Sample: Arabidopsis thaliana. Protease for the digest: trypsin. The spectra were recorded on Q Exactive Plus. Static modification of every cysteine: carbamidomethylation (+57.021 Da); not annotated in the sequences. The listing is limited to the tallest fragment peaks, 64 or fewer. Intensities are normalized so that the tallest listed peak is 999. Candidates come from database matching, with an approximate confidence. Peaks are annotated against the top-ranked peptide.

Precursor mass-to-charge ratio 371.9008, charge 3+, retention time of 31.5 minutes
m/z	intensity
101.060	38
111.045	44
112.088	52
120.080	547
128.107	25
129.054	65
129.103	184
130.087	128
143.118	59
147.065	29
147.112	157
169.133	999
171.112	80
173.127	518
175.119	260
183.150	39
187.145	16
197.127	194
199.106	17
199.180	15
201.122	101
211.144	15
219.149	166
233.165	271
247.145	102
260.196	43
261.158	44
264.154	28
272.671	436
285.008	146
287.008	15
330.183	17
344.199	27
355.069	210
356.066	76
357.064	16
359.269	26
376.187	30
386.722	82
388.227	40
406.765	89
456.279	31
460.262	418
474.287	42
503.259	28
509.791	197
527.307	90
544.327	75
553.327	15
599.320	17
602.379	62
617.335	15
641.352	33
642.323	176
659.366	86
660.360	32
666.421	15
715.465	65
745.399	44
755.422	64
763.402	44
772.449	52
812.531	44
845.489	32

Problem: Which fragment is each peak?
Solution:
129.103,y1-H2O
130.087,y1-NH3
147.112,y1
173.127,a2
201.122,b2
260.196,y2
359.269,y3
406.765,y7++
456.279,y4-H2O
474.287,y4
602.379,y5
715.465,y6
755.422,b7
812.531,y7

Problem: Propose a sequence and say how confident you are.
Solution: SLTPLKDVLK
Probability correct: 0.99
Next best: none

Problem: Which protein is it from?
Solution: Heat shock 70 kDa protein 17 (HSP70-17, F4JMJ1), residues 351 to 360 (other genes whose proteins hold it: 3).

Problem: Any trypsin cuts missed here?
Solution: 1, located after K6.

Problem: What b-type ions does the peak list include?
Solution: b2 and b7.

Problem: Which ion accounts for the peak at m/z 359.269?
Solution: Ion y3 is the peak at m/z 359.269: the last 3 residues (VLK), charge 1+.